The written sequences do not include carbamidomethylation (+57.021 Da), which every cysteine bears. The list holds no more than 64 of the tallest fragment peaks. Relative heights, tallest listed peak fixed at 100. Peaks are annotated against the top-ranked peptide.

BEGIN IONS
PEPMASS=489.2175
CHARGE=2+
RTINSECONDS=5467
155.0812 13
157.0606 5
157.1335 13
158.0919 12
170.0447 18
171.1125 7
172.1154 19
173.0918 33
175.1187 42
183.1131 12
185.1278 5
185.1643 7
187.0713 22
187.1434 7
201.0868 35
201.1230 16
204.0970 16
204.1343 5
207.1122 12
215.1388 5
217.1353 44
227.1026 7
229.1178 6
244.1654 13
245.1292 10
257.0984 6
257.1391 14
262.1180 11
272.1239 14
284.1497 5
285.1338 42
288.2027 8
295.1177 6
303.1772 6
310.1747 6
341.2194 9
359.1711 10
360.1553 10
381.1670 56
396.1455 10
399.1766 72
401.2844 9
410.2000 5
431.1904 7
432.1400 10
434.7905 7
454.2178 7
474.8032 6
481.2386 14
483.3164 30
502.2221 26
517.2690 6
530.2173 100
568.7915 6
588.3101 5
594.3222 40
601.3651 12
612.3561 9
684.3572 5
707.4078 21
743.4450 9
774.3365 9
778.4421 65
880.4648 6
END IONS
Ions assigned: 187.0713: y(2)-NH3, 204.0970: y(2), 257.0984: b(4)-NH3 2+, 257.1391: a(2), 285.1338: b(2), 359.1711: int PFN, 381.1670: b(3)-H2O, 399.1766: b(3), 431.1904: y(4)-NH3, 502.2221: a(4), 530.2173: b(4), 774.3365: b(6)
What it could be: {"HFNMPFNA": "near certain"}
Calculated monoisotopic mass: 976.4225 Da; Mass error: -2.1 ppm; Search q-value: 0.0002; Organism: Ruegeria pomeroyi; Neutral mass: 976.420 Da

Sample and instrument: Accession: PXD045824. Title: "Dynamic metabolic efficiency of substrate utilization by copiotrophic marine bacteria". Species listed for the study: Alteromonas macleodii and Ruegeria pomeroyi DSS-3. Experimental condition: strain: DSS-3; material: cells; medium: acetate. Proteolysis was carried out with trypsin. Mass spectrometer: Orbitrap Fusion.